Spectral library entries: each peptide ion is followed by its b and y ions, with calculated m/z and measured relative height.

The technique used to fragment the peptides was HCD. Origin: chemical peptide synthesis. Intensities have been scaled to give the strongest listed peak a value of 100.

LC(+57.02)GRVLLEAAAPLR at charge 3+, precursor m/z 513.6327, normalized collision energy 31
175.119(14) y_1
193.132(16) y_3++
228.650(5) y_4++
274.122(9) b_2
288.203(2) y_2
293.660(5) b_5++
299.687(1) y_6++
350.202(17) b_6++
385.256(66) y_3
406.744(8) b_7++
456.293(55) y_4
471.266(16) b_8++
487.245(4) b_4
506.784(12) b_9++
527.330(77) y_5
586.313(22) b_5
598.367(89) y_6
633.388(74) y_12++
699.397(57) b_6
713.403(100) y_13++
727.410(52) y_7
812.481(35) b_7
840.494(15) y_8
941.524(33) b_8
1012.561(13) b_9
1052.646(1) y_10
1083.598(4) b_10

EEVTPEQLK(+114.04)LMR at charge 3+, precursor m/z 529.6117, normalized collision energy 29
175.119(8) y_1
259.092(7) b_2
306.159(7) y_2
331.194(2) y_4++
358.161(1) b_3
387.736(3) y_5++
419.243(13) y_3
459.209(1) b_4
516.287(2) y_7++
564.813(100) y_8++
615.337(30) y_9++
661.381(15) y_4
774.465(9) y_5
813.362(1) b_7
902.524(13) y_6
1031.567(6) y_7
1128.619(5) y_8

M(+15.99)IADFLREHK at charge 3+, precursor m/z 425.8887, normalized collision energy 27
147.113(13) y_1
261.127(6) b_2
284.172(8) y_2
285.161(1) y_4++
332.164(2) b_3
341.703(3) y_5++
415.238(25) y_6++
472.751(14) y_7++
496.747(6) b_8++
508.270(100) y_8++
564.812(19) y_9++
569.315(2) y_4
682.399(2) y_5
829.468(1) y_6
944.495(1) y_7
992.487(4) b_8

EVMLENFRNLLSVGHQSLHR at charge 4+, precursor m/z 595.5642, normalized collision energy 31
175.119(20) y_1
229.118(17) b_2
312.178(6) y_2
389.209(22) y_6++
417.720(18) y_7++
425.262(4) y_3
467.254(10) y_8++
506.287(5) y_13+++
510.770(24) y_9++
512.294(23) y_4
555.310(10) y_14+++
567.312(14) y_10++
593.324(37) y_15+++
623.321(4) b_16+++
623.854(2) y_11++
636.338(100) y_16+++
640.353(33) y_5
674.033(92) y_17+++
680.358(3) b_11++
680.876(3) y_12++
717.713(80) y_18+++
750.736(2) y_19+++
758.926(1) y_13++
777.411(12) y_6
832.461(1) y_14++
834.433(26) y_7
889.482(3) y_15++
933.501(4) y_8
954.003(6) y_16++
1010.545(2) y_17++
1020.533(12) y_9
1133.617(2) y_10

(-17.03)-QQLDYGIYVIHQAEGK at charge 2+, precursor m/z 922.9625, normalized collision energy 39
147.113(7) y_1
204.134(23) y_2
240.098(100) b_2
333.177(7) y_3
353.182(43) b_3
404.214(16) y_4
468.209(54) b_4
532.273(13) y_5
631.272(8) b_5
669.331(29) y_6
688.294(14) b_6
782.416(10) y_7
801.378(2) b_7
881.484(4) y_8
1044.547(6) y_9
1214.653(3) y_11

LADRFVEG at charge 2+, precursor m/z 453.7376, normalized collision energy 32
185.128(16) b_2
205.082(7) y_2
456.257(26) b_4
603.325(43) b_5
607.320(17) y_5
702.393(54) b_6
722.347(70) y_6
793.384(100) y_7
831.436(7) b_7

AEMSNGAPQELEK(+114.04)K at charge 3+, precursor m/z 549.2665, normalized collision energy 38
147.113(15) y_1
201.087(85) b_2
332.127(6) b_3
389.251(79) y_2
493.269(47) y_7++
518.293(37) y_3
590.224(15) b_6
614.320(13) y_10++
631.377(45) y_4
661.261(7) b_7
760.420(59) y_5
888.479(21) y_6
985.531(100) y_7
1056.568(7) y_8
1113.590(7) y_9

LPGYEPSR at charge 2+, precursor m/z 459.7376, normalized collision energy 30
175.119(2) y_1
211.144(4) b_2
268.166(1) b_3
359.204(17) y_3
403.196(100) y_7++
488.246(9) y_4
651.310(13) y_5
708.331(52) y_6
805.384(18) y_7

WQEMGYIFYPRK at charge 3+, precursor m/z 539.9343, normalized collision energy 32
147.113(7) y_1
303.214(5) y_2
315.145(8) b_2
355.703(5) y_5++
400.267(45) y_3
412.245(4) y_6++
493.777(3) y_7++
522.287(9) y_8++
563.330(41) y_4
587.807(5) y_9++
632.250(5) b_5
652.329(6) y_10++
710.398(100) y_5
795.313(4) b_6
823.482(32) y_6
908.397(4) b_7
986.546(7) y_7
1043.567(23) y_8
1174.608(8) y_9

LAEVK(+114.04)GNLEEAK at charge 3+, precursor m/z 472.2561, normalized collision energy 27
147.113(25) y_1
185.128(78) b_2
218.150(44) y_2
295.163(4) y_5++
314.171(30) b_3
328.192(5) b_5++
347.193(24) y_3
413.239(7) b_4
476.235(48) y_4
501.764(51) y_8++
551.299(52) y_9++
589.319(34) y_5
599.309(5) b_10++
615.820(12) y_10++
634.828(2) b_11++
651.338(45) y_11++
703.362(16) y_6
712.399(3) b_6
760.384(100) y_7
1002.521(21) y_8
1101.590(5) y_9